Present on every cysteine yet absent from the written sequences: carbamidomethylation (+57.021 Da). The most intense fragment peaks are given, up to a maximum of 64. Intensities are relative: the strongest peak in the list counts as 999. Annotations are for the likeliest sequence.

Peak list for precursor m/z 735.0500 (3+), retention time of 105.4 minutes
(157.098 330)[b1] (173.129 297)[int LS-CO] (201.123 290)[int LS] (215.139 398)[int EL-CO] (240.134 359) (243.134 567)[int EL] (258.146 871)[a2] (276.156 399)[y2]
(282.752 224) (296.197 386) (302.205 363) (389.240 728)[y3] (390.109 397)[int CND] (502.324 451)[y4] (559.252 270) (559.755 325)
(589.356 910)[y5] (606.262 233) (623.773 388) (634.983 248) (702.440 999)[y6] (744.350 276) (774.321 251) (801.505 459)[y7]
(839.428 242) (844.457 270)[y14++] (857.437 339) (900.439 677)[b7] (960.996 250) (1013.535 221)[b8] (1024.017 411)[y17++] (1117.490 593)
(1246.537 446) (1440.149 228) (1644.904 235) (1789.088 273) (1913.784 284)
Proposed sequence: (+43.01)-IETELRDICNDVLSLLEK (medium)
Observed mass: 2202.128 Da

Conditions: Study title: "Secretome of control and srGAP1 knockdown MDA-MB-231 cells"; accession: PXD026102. Species sampled: Homo sapiens. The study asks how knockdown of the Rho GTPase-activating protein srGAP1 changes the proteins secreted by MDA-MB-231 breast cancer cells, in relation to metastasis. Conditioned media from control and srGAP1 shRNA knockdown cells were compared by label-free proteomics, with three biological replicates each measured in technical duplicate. Sample conditions: strain: MDA-MB-231; material: conditioned medium (secretome); health: breast cancer; time: 48 h conditioning. Enzymatic digestion was performed using trypsin. Which instrument? Q Exactive HF.